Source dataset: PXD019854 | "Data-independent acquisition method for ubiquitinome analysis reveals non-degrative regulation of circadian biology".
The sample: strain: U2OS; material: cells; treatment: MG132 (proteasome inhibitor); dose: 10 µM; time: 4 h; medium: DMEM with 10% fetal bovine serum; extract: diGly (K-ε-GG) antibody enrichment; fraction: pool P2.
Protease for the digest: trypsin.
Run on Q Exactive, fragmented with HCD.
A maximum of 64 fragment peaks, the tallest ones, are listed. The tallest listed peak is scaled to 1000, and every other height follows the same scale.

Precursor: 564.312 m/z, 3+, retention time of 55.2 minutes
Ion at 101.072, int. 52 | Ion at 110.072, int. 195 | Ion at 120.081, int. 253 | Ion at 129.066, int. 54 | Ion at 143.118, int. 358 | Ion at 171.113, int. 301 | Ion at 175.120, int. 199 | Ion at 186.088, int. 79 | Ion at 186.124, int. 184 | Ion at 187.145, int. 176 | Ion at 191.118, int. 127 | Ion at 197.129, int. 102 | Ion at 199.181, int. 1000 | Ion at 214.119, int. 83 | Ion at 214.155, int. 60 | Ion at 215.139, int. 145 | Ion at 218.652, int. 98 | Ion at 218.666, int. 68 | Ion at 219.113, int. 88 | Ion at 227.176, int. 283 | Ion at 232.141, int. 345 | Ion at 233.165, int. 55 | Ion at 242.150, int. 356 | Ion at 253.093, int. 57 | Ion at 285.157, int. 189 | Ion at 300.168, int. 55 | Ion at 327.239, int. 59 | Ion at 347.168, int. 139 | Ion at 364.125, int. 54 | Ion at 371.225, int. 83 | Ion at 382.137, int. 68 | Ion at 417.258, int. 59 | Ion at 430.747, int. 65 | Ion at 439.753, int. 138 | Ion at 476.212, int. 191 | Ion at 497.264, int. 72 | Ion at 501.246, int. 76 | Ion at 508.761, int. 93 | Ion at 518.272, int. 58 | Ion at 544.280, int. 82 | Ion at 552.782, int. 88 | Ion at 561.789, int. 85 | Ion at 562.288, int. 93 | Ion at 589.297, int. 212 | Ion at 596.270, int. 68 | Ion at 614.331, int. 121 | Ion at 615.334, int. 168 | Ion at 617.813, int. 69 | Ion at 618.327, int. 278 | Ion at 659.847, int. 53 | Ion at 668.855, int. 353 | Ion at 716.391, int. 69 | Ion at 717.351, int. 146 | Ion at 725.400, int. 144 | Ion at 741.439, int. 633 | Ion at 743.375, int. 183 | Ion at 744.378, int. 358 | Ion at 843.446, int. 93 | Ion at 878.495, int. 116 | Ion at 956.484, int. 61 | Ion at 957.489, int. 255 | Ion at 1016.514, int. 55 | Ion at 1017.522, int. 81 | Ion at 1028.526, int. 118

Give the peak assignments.
y5 at 741.439, b3 at 242.150, y10(2+) at 668.855, y9(2+) at 618.327, y1 at 175.120, imm. H at 110.072, y11(2+) at 725.400, y6(2+) at 439.753, y6 at 878.495, y8(2+) isotope at 562.288, y8-H2O(2+) at 552.782, y8(2+) at 561.789, y5(2+) at 371.225, y7(2+) at 497.264, y11-H2O(2+) at 716.391, internal EDH at 382.137, a3 at 214.155, y2 at 417.258, b2 at 129.066, internal EDH-H2O at 364.125, y10-H2O(2+) at 659.847, a2 at 101.072

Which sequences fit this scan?
1. AGLLTLEDHPNIK[GG]R: 99%
Further peaks fit a co-eluting peptide: VANVELYYR, charge 2, m/z 563.80; its peaks: b2 at 171.113, b3 at 285.157, y3 at 501.246, y4 at 614.331, y5 at 743.375, y7 at 956.484